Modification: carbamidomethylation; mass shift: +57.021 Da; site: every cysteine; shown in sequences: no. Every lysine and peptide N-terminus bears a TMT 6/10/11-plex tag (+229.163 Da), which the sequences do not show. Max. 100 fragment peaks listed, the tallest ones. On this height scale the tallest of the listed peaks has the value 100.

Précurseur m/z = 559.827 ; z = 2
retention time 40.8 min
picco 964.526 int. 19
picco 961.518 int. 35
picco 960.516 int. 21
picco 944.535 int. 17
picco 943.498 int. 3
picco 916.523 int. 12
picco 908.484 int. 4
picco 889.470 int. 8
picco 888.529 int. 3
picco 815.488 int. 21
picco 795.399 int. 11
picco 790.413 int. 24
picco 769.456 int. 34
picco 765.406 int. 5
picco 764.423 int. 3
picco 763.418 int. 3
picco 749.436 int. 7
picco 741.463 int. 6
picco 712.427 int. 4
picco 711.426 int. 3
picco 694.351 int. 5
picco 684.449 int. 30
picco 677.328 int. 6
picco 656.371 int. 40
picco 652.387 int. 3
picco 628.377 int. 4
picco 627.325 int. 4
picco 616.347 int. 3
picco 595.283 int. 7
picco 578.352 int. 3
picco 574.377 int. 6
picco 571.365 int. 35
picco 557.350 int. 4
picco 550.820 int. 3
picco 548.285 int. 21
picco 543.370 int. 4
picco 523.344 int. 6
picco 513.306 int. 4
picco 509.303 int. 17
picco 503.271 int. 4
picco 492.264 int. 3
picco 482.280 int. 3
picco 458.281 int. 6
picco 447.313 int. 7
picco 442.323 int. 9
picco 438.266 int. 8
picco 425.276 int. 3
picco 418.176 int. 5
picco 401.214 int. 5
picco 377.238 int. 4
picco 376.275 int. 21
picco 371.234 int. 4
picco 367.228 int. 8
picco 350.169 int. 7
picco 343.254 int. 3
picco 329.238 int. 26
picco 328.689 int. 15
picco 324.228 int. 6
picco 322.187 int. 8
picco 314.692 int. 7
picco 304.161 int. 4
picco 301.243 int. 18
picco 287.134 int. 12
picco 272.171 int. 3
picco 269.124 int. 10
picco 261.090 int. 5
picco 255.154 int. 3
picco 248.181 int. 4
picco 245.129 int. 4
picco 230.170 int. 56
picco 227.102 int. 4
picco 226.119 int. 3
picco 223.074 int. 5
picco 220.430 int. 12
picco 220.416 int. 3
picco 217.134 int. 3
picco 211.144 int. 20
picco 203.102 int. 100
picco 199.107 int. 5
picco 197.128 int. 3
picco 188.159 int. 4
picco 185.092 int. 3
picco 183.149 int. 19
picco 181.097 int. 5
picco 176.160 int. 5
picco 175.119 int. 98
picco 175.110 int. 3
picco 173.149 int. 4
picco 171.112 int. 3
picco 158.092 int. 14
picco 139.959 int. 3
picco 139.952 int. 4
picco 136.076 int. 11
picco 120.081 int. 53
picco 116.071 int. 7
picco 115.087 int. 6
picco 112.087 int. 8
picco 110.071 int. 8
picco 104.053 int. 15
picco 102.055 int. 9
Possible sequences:
  VIEIMER: tentative, 50%
  VLELMER: tentative, 50%
The sequence fits with Ile and with Leu.
Fragment matches (best match): y1 175.119 | cleaved tag 230.170 | b3 571.365 | b4 684.449 | b1 329.238 | y6 790.413 | b5 815.488 | y4 548.285 | a1 301.243 | b6 944.535 | imm(M) 104.053 | y1-NH3 158.092 | y2-NH3 287.134 | imm(E) 102.055 | b2 442.323 | imm(R-NH3) 112.087 | y5 677.328 | y3-NH3 418.176 | y2 304.161 | a3 543.370 | parent-H2O^2 550.820

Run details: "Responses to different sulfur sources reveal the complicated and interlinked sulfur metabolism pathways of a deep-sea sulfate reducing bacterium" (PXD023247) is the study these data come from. Species of origin: Oceanidesulfovibrio marinus. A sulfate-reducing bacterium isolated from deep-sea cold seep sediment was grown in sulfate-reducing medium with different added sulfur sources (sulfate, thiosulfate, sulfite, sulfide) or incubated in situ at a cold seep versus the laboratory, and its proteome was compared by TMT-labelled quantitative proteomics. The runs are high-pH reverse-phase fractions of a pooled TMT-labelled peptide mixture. Digestion was done with trypsin. MS/MS on Q Exactive Plus, fragmentation by HCD.